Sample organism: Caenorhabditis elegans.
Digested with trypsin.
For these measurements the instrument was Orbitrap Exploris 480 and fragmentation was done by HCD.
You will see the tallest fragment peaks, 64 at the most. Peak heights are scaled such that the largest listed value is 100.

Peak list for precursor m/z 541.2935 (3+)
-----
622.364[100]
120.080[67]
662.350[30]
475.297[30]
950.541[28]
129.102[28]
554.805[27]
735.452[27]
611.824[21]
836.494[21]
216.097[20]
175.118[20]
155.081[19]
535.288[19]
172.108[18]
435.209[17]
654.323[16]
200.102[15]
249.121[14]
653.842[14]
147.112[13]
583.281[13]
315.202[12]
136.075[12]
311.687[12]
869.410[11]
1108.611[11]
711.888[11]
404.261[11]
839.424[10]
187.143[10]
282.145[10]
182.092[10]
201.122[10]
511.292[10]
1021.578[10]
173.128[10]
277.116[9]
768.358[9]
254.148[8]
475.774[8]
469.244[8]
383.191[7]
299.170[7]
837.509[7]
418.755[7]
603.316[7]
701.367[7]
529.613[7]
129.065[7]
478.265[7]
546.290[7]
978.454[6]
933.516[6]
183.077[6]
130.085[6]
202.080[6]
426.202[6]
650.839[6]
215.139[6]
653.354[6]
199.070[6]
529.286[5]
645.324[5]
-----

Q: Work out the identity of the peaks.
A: 120.080: imm F, 172.108: a2, 173.128: VT-28 internal, 175.118: y1, 182.092: b2-18, 183.077: b2-17, 187.143: TL-28 internal, 200.102: b2, 201.122: VT internal, 202.080: NS internal, 215.139: TL internal, 216.097: TN internal, 282.145: b3-17, 299.170: b3, 311.687: y5^2, 383.191: b4-17, 404.261: y3, 418.755: y7^2, 475.297: y4, 475.774: y8^2, 511.292: y9^2, 535.288: precursor-18^3, 546.290: y10-17^2, 554.805: y10^2, 583.281: b6-18, 603.316: y11-17^2, 611.824: y11^2, 622.364: y5, 653.354: y12-18^2, 653.842: y12-17^2, 654.323: b7-18, 662.350: y12^2, 711.888: y13^2, 735.452: y6, 768.358: b8-18, 836.494: y7, 869.410: b9-18, 933.516: y8-17, 950.541: y8, 1021.578: y9, 1108.611: y10

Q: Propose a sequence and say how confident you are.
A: QAVTNSANTLFATKR
Est. probability: 99%

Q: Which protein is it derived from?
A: Heat shock protein hsp-6 (hsp-6, P11141), residues 86 to 100.